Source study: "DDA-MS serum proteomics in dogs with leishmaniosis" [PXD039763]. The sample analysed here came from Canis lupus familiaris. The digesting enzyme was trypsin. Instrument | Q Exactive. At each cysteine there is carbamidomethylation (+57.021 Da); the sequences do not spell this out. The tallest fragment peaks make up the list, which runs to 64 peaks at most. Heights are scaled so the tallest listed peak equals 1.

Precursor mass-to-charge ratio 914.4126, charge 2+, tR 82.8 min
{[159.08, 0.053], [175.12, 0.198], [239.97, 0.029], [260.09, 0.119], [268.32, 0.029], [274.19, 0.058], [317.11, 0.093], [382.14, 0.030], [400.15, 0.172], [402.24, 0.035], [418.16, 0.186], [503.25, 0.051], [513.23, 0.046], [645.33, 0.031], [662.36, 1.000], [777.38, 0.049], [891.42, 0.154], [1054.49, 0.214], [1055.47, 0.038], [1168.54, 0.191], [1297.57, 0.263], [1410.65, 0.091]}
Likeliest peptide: TGSGDIENYNDPYQVR - confident
Mods: none | Monoisotopic mass: 1826.8071 Da | Share of listed intensity explained: 94% | Backbone bonds with an ion: 11 of 15 | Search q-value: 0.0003
Labelled peaks: 662.36 [y(5)] | 1297.57 [y(10)] | 1054.49 [y(8)] | 175.12 [y(1)] | 1168.54 [y(9)] | 418.16 [b(5)] | 400.15 [b(5)-H2O] | 891.42 [y(7)] | 260.09 [SGD internal] | 317.11 [GSGD internal] | 1410.65 [y(11)] | 274.19 [y(2)] | 159.08 [b(2)] | 777.38 [y(6)] | 513.23 [b(6)-H2O] | 402.24 [y(3)] | 645.33 [y(5)-NH3]